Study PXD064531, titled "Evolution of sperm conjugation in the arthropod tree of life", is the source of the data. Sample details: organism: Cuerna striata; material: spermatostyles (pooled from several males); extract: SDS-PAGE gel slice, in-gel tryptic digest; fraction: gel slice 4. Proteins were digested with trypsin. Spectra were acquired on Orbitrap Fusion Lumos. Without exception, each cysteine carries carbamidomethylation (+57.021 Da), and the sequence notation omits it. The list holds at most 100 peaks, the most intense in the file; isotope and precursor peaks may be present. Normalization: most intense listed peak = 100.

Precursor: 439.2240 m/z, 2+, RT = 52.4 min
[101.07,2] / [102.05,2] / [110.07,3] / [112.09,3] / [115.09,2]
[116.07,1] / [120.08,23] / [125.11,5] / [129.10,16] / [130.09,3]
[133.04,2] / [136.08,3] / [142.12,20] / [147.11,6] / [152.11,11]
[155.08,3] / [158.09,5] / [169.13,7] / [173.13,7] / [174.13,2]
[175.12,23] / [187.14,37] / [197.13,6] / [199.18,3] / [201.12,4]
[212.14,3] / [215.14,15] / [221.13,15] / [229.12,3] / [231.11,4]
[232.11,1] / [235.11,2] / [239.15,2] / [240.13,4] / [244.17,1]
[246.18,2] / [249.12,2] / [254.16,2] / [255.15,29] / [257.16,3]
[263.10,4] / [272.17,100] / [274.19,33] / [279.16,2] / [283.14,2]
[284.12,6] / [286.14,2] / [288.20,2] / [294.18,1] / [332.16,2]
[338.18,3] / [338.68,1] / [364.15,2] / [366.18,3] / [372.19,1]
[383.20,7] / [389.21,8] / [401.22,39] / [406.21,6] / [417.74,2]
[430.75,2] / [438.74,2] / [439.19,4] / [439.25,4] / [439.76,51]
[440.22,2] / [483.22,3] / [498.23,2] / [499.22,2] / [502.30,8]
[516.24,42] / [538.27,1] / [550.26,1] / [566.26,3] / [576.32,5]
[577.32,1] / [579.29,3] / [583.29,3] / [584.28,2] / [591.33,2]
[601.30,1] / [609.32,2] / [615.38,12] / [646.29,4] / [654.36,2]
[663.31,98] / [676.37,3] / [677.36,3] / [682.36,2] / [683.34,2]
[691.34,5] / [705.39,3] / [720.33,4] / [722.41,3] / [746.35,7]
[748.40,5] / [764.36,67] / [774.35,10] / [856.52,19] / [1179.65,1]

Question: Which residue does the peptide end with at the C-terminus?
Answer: Arginine (R)

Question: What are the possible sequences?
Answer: LTFDEPR - near certain, 99%

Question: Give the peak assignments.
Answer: 272.17 = y2; 663.31 = y5; 764.36 = y6; 516.24 = y4; 401.22 = y3; 187.14 = a2; 255.15 = y2-NH3; 120.08 = Imm-F; 175.12 = y1; 221.13 = internal-TF-CO; 215.14 = b2; 383.20 = y3-H2O; 746.35 = y6-H2O; 197.13 = b2-H2O; 158.09 = y1-NH3; 263.10 = internal-FD; 231.11 = internal-TF-H2O; 646.29 = y5-NH3; 112.09 = Imm-R-NH3; 235.11 = internal-FD-CO; 364.15 = internal-TFD; 332.16 = y5++; 249.12 = internal-TF; 499.22 = y4-NH3; 102.05 = Imm-E; 254.16 = y2-H2O

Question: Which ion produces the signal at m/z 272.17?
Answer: m/z 272.17 is due to y2, that is, the last 2 residues (PR), charge 1+.

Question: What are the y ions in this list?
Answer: y1, y2, y3, y4, y5 and y6.

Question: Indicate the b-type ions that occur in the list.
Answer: b2.